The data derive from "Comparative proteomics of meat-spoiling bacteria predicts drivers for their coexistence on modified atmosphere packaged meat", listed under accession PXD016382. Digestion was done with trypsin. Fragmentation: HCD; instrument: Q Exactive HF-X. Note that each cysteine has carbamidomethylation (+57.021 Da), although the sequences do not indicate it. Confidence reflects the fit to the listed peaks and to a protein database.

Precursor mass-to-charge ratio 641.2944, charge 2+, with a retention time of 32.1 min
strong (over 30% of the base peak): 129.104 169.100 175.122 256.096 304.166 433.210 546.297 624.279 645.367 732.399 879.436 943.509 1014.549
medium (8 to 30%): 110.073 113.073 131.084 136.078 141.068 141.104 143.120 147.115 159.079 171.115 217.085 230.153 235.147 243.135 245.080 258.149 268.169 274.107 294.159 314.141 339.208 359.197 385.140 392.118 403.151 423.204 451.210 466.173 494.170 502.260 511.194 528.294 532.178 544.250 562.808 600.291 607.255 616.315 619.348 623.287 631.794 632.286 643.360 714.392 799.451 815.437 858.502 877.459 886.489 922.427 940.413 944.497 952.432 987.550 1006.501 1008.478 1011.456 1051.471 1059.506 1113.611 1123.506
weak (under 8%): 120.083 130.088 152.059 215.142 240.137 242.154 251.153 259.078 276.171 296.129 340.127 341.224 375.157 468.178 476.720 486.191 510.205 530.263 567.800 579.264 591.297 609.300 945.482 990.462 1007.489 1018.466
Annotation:
131.084,a2
141.068,b2-H2O
159.079,b2
175.122,y1
256.096,b3-H2O
274.107,b3
304.166,y2
375.157,a4
385.140,b4-H2O
392.118,int DEM[+15.9949]
403.151,b4
433.210,y3
486.191,b5-CH4SO
532.178,b5-H2O
546.297,y4
632.286,prec-H2O^2
645.367,y5
714.392,y6-H2O
732.399,y6
815.437,y7-CH4SO
879.436,y7
990.462,y8-H2O
1008.478,y8
1059.506,y9-CH4SO
1123.506,y9
Best match: GTDEM[+15.9949]SVIEER
Confidence: almost certain, 99%
Mods: oxidation on M5
Chemical formula: C50H84N14O23S
Intensity explained: 40%
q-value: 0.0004
Protein match: Guanylate kinase (gmk, A0A2R8A0N4)
Position in protein: 139-149
Taxon: Carnobacterium divergens
Measured neutral mass: 1280.574 Da
Stretches of unproven order: G1-T2